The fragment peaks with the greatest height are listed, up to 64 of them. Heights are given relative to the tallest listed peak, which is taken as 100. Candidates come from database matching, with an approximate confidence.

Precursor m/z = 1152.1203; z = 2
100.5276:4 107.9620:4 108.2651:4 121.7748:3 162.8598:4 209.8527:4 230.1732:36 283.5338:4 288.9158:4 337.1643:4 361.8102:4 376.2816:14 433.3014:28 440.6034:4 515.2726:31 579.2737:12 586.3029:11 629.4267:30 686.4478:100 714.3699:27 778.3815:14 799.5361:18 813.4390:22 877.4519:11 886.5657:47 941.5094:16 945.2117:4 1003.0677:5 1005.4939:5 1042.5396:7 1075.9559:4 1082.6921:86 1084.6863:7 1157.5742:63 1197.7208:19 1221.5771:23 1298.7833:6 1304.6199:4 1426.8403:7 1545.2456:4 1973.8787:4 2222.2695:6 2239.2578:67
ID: [+229.1629]-M[+15.9949]SDAQVQTDPVSIGPVGK[+229.1629] (0.99)
Modifications: a TMT 6/10/11-plex tag on the N-terminus, oxidation on M1 and a TMT 6/10/11-plex tag on K18
Monoisotopic mass: 2302.2244 Da
Share of listed intensity explained: 77%
Cleavages seen: 12 of 17
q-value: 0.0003
Taxon: Mus musculus
Precursor neutral mass: 2302.226 Da
Order taken from the database: M1-D3, A4-Q5, P10-V11, P15-V16
Matched peaks: {"230.1732": "tag ion", "376.2816": "y1", "433.3014": "y2", "515.2726": "b3-CH4SO", "579.2737": "b3", "629.4267": "y4", "686.4478": "y5", "714.3699": "b5-CH4SO", "778.3815": "b5", "799.5361": "y6", "813.4390": "b6-CH4SO", "877.4519": "b6", "886.5657": "y7", "1005.4939": "b7", "1082.6921": "y9", "1157.5742": "b9-CH4SO", "1197.7208": "y10", "1221.5771": "b9", "1298.7833": "y11", "1426.8403": "y12"}

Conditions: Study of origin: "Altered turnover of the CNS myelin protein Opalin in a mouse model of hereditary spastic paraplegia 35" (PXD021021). The sample was sourced from Mus musculus. Sample details: material: brain myelin; mixed conditions: wild type and FA2H knockout at 6, 13 and 17 months. Proteins were proteolysed with trypsin. MS/MS acquired on LTQ Orbitrap Velos. Where isotope peaks gave a fragment's charge, it was converted to its singly charged m/z.